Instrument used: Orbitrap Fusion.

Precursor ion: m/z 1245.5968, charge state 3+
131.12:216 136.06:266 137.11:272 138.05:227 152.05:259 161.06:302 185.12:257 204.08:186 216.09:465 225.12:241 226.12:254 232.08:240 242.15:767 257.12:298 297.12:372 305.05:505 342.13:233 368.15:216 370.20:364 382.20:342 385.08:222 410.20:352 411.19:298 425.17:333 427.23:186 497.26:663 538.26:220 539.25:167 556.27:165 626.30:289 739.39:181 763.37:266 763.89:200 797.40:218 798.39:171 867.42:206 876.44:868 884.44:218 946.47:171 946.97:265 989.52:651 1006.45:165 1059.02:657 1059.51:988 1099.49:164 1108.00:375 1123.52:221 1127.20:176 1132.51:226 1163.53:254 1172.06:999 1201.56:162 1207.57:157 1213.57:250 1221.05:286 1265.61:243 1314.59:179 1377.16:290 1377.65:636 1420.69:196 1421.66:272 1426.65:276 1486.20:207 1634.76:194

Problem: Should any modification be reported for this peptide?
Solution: Yes, modified as follows: phosphorylation on S20, a heavy SILAC label on R23 and a heavy SILAC label on R34.

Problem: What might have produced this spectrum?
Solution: LQQGAGLESPQGQPEPGAAS[Phospho]PQR[Label:13C(6)15N(4)]QQDLHLESPQR[Label:13C(6)15N(4)]
ID confidence: very high

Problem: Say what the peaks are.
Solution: 185.12: y1; 497.26: y4; 626.30: y5; 739.39: y6; 876.44: y7; 989.52: y8; 763.89: y12²⁺; 1059.51: y18²⁺; 1108.00: y19²⁺; 1221.05: y21²⁺; 1377.65: y24²⁺; 242.15: b2; 370.20: b3; 427.23: b4; 797.40: b8; 884.44: b9; 946.47: y16-H3PO4²⁺; 1059.02: y19-H3PO4²⁺; 1099.49: y19-NH3²⁺; 1123.52: y20-H3PO4²⁺; 1163.53: y20-H2O²⁺; 1172.06: y21-H3PO4²⁺; 1377.16: y25-H3PO4²⁺; 1420.69: y26-H3PO4²⁺; 225.12: b2-NH3; 410.20: b4-NH3; 538.26: b6-NH3; 867.42: b9-NH3; 1421.66: b27-NH3²⁺; 226.12: int PQ; 257.12: int QQ; 411.19: int PQGQ; 763.37: int PQR[Label:13C(6)15N(4)]QQD; 946.97: y16-H3PO4²⁺ 13C

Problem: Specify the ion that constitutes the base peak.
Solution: The ion at m/z 1172.06 is y21-H3PO4²⁺, corresponding to the last 21 residues (PEPGAASPQRQQDLHLESPQR), charge 2+ after loss of phosphoric acid.